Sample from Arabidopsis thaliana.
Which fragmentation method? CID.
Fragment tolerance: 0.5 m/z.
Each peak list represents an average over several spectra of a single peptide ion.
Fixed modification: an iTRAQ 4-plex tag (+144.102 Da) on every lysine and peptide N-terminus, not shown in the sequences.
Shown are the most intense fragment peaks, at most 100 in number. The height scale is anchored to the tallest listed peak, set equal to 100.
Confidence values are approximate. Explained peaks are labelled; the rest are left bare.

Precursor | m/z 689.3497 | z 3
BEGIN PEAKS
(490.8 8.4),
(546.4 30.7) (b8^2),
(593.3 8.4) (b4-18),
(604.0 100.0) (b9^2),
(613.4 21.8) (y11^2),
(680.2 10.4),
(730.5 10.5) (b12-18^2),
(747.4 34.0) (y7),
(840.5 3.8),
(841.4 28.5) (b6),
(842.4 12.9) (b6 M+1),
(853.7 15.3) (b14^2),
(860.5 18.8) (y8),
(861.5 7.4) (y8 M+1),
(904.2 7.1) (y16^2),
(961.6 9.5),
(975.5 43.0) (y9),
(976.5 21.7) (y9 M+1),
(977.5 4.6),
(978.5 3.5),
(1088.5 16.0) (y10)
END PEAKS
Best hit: DSYTVMHLDLASLDSVR, strong
Mods: only the fixed ones
Bond coverage: 7 of 16